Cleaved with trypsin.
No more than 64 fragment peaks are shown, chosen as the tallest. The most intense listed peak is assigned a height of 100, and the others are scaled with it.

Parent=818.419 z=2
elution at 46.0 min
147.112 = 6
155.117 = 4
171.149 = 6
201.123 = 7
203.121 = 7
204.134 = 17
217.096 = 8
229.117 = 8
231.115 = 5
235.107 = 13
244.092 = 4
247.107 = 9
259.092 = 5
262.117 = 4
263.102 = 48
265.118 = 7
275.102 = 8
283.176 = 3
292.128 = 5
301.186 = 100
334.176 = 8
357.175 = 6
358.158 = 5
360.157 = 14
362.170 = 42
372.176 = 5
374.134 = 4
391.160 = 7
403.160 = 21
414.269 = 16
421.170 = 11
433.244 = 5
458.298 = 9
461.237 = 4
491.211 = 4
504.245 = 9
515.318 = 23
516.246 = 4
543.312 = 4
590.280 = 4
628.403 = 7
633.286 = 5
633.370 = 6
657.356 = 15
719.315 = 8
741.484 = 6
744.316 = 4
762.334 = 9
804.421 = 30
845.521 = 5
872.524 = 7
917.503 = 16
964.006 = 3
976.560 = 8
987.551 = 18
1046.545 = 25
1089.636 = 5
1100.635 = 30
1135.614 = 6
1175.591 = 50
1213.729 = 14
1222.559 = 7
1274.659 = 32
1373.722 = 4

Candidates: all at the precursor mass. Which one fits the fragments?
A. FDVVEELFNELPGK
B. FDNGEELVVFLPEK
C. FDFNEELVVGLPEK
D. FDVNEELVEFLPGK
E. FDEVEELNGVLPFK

Answer: A, FDVVEELFNELPGK. Matched ions (b and y): 18 for A, 4 for B, 4 for C, 9 for D and 4 for E.

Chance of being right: 99%
What each peak is: y3 (301.186), y10 (1175.591), b2 (263.102), b3 (362.170), y11 (1274.659), y7 (804.421), y9 (1046.545), y2 (204.134), y4 (414.269), y8 (917.503), y6 (657.356), a2 (235.107), int. ELFN (504.245), int. VE (229.117), b6 (719.315), a3 (334.176), b10 (1222.559), int. VE-CO (201.123), int. FNE (391.160), int. NEL (357.175), y1 (147.112), a4 (433.244), int. VEE (358.158), int. EEL (372.176), int. EE (259.092), b4 (461.237), y12 (1373.722), y5 (543.312), int. FN (262.117), b5 (590.280), int. NE (244.092), y3-H2O (283.176)
Further peaks fit a co-eluting peptide: EYQIIDMLIGPTLK/2 at m/z 817.45, with b3 (421.170), y4 (458.298), y5 (515.318), y6 (628.403), y7 (741.484), y8 (872.524), y9 (987.551), y10 (1100.635)